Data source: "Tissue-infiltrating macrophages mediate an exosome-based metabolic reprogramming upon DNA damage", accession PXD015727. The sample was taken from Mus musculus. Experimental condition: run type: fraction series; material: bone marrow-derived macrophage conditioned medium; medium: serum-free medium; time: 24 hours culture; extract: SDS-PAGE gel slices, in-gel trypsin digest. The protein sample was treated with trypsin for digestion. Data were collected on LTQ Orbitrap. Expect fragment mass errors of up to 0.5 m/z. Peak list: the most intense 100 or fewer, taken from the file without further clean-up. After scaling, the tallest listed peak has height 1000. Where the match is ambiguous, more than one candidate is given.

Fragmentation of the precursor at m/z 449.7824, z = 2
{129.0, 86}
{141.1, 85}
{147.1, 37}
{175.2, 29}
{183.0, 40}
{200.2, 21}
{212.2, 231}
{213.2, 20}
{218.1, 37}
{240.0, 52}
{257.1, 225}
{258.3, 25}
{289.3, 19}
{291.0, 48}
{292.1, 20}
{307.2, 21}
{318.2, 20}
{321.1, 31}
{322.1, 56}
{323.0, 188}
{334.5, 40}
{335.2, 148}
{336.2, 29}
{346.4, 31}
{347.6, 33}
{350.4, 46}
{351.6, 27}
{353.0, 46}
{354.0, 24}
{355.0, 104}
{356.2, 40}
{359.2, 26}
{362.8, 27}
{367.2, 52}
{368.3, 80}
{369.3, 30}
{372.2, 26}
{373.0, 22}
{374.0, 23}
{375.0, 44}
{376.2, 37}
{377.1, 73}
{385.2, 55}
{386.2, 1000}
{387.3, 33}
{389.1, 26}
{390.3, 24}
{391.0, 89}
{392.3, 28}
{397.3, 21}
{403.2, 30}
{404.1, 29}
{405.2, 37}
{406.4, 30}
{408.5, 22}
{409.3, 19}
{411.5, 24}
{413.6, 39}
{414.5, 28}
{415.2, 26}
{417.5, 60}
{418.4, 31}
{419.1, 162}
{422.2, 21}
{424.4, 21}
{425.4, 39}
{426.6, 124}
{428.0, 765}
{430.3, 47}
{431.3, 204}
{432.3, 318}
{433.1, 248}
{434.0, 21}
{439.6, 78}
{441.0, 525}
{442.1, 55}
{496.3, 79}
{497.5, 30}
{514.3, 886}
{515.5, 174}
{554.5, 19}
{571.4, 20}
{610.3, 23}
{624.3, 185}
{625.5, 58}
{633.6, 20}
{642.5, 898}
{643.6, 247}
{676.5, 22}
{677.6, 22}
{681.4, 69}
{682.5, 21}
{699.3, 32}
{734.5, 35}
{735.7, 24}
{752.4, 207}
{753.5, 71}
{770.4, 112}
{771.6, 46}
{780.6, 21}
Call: [Carbamidomethyl]-AKKPAGAAK [likely]
Observed mass: 897.550 Da
Fragment assignments:
  386.2 y8++
  642.5 y7+
  514.3 y6+
  441.0 prec-H2O++
  643.6 y7+ M+1
  257.1 b2+
  752.4 b8+
  624.3 y7-H2O+
  515.5 y6+ M+1
  770.4 y8+
  129.0 b1+
  753.5 b8+ M+1
  681.4 b7+
  385.2 b3+
  367.2 b3-H2O+
  240.0 b2-NH3+
  771.6 y8+ M+1
  218.1 y2+
  147.1 y1+
  610.3 b6+
  682.5 b7+ M+1